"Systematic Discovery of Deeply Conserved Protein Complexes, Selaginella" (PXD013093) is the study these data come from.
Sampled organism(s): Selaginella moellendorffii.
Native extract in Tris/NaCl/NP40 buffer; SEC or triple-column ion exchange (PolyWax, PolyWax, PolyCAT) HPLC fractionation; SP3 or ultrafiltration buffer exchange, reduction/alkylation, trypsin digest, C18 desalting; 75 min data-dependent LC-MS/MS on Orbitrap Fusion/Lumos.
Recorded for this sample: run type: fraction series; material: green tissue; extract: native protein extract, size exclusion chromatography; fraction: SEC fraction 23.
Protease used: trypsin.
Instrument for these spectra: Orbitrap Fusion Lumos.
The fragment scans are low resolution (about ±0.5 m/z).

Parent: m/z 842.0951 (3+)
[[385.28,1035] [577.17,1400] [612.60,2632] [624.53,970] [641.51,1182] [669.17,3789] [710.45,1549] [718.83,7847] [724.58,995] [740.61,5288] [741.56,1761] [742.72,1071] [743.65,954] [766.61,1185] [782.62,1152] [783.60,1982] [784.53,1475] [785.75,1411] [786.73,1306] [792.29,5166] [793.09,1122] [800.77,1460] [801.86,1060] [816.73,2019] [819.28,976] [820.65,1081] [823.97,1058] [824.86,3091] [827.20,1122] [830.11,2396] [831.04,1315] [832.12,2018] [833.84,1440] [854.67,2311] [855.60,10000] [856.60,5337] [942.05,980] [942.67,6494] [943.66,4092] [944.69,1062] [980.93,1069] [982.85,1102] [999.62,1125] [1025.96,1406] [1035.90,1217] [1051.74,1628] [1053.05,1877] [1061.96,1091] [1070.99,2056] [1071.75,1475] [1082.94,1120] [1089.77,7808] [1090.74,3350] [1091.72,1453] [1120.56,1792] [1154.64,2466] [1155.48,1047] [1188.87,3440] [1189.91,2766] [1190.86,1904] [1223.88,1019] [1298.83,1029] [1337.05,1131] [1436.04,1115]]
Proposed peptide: GDIVANAAAAGAVAALVFSDPFDYAK
Confidence in the match: very likely
Mods: none | Monoisotopic mass: 2523.2646 Da | Error: -0.4 ppm | Explained intensity: 60% | Backbone bonds with an ion: 13 of 25 | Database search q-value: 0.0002 | Source protein: Uncharacterized protein AMP1B-1 (AMP1B-1, D8QZ02) | Location: 200-225 | Precursor neutral mass: 2523.263 Da | Order not shown by the fragments: G1-I3, A5-A7, G11-A12, V13-A14, P21-K26
Peak labels:
ion	m/z
b14++	577.17
b15++	612.60
b7-NH3+	624.53
b7+	641.51
b16++	669.17
b17++	718.83
y6+	740.61
y6+ 13C	741.56
b9-NH3+	766.61
b9+	783.60
b18++	792.29
b10+	854.67
y7+	855.60
y7+ 13C	856.60
y8+	942.67
y8+ 13C	943.66
b12+	982.85
y22++	1070.99
y9+	1089.77
y9+ 13C	1090.74
y23++	1120.56
y10+	1188.87
b15+	1223.88
b16+	1337.05
b17+	1436.04